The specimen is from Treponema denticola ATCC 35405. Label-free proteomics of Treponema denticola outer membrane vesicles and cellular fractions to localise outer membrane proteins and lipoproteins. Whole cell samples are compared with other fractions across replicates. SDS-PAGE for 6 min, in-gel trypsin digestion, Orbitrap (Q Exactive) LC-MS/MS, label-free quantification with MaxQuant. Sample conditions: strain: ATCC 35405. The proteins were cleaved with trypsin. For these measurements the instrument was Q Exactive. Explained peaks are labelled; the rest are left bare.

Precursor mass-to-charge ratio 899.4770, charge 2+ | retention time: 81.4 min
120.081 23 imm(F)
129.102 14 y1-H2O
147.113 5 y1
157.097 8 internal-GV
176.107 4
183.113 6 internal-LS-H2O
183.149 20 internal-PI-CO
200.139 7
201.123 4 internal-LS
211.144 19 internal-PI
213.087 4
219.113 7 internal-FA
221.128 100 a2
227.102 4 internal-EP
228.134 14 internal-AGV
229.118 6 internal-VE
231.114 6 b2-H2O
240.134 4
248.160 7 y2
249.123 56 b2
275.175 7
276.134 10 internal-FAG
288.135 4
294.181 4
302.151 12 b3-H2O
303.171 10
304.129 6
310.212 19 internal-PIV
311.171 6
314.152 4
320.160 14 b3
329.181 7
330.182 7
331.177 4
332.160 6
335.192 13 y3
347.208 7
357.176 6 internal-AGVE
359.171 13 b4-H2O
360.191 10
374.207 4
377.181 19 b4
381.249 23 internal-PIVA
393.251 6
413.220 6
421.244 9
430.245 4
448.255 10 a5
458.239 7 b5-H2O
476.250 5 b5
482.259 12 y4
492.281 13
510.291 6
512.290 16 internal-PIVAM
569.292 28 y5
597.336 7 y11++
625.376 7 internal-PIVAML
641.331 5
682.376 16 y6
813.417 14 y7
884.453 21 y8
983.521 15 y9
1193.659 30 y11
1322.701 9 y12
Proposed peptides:
1) TFAGVEPIVAMLSFSTK (0.99)
PTMs: none
Chemical formula: C83H132N18O24S
Matched intensity: 80%
Bond coverage: 14 of 16
Protein's organism: Treponema denticola
Order taken from the database: T1-F2, P7-I8